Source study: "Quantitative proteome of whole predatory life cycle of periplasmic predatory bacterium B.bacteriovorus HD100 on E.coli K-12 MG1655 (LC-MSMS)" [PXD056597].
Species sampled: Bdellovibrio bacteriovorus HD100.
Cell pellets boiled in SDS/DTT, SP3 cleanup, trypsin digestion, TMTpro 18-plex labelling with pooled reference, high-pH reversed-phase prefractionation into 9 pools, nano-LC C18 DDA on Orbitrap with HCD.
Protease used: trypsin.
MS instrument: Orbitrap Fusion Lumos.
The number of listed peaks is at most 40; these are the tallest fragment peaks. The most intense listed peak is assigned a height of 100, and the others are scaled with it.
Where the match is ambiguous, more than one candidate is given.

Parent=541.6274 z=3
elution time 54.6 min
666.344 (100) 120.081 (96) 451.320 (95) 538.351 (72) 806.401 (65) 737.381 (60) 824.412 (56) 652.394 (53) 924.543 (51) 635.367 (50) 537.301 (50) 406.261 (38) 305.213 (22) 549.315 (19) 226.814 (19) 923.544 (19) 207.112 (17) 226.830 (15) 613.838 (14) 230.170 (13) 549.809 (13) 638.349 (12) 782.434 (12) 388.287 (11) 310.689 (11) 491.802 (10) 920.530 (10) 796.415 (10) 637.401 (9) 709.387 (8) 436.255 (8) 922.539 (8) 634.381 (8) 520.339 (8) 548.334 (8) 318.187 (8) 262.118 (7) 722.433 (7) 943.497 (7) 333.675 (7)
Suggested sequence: [+304.2071]-TMEASFNSK[+304.2071]
Certainty: 0.99
Runners-up: none
Calculated monoisotopic mass: 1621.8631 Da | Mass error: -1.7 ppm | Intensity explained: 75% | Bond coverage: 8 of 8 | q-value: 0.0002 | Neutral mass: 1621.860 Da
Peak labels:
| m/z | ion |
|---|---|
| 120.081 | imm. F |
| 262.118 | int. FN |
| 305.213 | tag ion |
| 318.187 | y(3)-NH3++ |
| 406.261 | b(1) |
| 451.320 | y(1) |
| 520.339 | y(2)-H2O |
| 537.301 | b(2) |
| 538.351 | y(2) |
| 634.381 | y(3)-H2O |
| 635.367 | y(3)-NH3 |
| 638.349 | a(3) |
| 652.394 | y(3) |
| 666.344 | b(3) |
| 709.387 | a(4) |
| 737.381 | b(4) |
| 782.434 | y(4)-NH3 |
| 796.415 | a(5) |
| 806.401 | b(5)-H2O |
| 824.412 | b(5) |